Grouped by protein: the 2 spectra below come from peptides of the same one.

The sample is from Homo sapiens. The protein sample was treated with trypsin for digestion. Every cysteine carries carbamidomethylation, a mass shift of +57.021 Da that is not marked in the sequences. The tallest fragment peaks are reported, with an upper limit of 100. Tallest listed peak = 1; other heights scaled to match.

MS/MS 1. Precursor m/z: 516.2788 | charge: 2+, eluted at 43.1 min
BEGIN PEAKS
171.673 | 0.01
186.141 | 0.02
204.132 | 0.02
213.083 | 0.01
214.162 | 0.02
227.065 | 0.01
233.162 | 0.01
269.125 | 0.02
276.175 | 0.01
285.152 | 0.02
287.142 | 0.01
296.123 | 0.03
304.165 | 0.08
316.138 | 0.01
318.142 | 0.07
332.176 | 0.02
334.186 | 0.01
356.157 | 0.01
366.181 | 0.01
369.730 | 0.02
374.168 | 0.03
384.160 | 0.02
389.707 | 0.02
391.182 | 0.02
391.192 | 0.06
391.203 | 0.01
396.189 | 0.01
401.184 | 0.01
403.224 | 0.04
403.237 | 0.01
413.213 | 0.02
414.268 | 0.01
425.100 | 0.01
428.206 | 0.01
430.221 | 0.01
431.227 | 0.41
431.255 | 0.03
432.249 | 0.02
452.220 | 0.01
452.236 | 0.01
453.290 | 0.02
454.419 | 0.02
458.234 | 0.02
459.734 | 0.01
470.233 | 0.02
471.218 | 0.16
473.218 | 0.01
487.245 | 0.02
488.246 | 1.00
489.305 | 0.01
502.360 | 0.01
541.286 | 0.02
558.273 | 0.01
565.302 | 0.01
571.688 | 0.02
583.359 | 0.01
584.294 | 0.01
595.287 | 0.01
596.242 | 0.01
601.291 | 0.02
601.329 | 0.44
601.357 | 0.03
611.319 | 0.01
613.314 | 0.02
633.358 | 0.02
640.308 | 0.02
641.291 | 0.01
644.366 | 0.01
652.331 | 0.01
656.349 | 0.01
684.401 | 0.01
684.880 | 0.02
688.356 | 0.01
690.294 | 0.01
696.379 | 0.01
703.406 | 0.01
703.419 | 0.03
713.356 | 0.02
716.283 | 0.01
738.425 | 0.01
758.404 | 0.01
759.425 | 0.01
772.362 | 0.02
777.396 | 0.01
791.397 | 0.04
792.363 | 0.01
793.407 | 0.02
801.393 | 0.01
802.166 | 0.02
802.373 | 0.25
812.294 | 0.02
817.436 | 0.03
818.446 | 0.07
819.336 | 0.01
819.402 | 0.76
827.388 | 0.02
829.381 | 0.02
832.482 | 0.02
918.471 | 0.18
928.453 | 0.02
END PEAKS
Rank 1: LVW[+31.9898]IPSER [90%]
Fragment matches: 304.165 y2 | 318.142 int VW[+31.9898] | 374.168 y3-NH3 | 391.192 y3 | 403.237 a3 | 413.213 b3-H2O | 431.227 b3 | 459.734 y7²⁺ | 470.233 y4-H2O | 471.218 y4-NH3 | 488.246 y4 | 584.294 y5-NH3 | 601.329 y5 | 801.393 y6-H2O | 802.373 y6-NH3 | 819.402 y6 | 918.471 y7

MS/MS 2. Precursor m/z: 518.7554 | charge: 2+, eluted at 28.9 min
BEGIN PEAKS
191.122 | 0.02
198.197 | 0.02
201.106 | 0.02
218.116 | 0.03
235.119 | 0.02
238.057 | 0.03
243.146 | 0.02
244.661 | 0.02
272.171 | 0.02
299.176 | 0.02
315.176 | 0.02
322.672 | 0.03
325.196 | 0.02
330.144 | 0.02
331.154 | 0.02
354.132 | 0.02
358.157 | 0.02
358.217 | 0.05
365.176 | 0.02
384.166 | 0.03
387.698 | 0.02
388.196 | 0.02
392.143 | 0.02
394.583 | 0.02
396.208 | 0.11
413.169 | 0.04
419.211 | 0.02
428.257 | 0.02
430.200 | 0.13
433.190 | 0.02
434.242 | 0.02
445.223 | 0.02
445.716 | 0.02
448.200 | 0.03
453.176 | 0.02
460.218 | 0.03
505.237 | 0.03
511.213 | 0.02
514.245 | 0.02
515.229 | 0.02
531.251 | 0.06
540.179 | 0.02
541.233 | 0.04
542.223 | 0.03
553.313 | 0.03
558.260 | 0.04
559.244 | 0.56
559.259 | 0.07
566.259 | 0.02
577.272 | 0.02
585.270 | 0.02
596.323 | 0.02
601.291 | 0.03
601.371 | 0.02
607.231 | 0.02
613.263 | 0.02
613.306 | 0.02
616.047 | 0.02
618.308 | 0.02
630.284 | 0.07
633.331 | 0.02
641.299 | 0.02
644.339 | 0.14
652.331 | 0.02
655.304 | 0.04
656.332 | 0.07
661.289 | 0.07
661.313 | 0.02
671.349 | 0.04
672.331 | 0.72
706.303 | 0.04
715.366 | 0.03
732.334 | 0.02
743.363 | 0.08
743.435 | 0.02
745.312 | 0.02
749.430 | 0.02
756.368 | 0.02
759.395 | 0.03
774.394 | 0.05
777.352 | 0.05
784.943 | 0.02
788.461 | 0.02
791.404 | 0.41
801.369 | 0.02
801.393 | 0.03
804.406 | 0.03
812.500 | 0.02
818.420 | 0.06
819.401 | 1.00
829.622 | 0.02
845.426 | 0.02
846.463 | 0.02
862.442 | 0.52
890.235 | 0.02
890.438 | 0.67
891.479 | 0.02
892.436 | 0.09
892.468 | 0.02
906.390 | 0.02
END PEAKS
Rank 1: ASRDEIFAQ [98%]
Fragment matches: 218.116 y2 | 315.176 b3 | 358.157 int DEI | 365.176 y3 | 430.200 b4 | 445.716 b8²⁺ | 531.251 a5 | 541.233 b5-H2O | 542.223 b5-NH3 | 559.244 b5 | 655.304 b6-NH3 | 672.331 b6 | 791.404 a7 | 801.393 b7-H2O | 819.401 b7 | 862.442 a8 | 890.438 b8

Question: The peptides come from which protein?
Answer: Myosin-10 (MYH10, P35580).